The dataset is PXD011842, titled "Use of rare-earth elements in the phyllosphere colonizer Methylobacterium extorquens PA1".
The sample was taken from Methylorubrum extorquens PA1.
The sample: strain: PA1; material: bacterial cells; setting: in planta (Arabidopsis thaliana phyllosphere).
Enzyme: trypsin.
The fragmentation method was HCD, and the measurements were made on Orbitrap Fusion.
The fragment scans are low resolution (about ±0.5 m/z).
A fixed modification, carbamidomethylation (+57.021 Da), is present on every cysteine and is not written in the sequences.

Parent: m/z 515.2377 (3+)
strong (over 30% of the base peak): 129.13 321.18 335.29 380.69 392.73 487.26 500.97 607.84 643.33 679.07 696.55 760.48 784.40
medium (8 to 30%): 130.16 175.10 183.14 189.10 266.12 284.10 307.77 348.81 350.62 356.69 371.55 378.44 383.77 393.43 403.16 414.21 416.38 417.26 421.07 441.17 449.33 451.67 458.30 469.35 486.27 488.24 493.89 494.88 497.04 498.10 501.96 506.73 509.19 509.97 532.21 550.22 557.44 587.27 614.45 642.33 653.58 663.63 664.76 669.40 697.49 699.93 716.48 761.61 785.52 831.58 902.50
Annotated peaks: y1 = 175.10 | y4 = 550.22 | y6 = 760.48 | y6²⁺ = 380.69 | y8²⁺ = 506.73 | b3 = 403.16 | b4 = 532.21 | b5 = 669.40 | b5²⁺ = 335.29 | b6 = 784.40 | b6²⁺ = 392.73 | b7²⁺ = 441.17 | b8²⁺ or y8-H2O²⁺ = 498.10 | y6 iso1 = 761.61 | b6 iso1 = 785.52
Top candidate: MRDEHDPIEM(ox)VR (0.99)
Formula: C62H102N20O22S2 | Calculated mass: 1542.6919 Da | Precursor mass error: -0.4 ppm | Intensity explained: 27% | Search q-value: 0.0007 | Source protein: Pyruvate dehydrogenase E1 component subunit alpha (pdhA, A0AAX3W968) | Protein positions: 285-296 | Taxon: Methylorubrum extorquens | Order taken from the database: M1-D3, E9-V11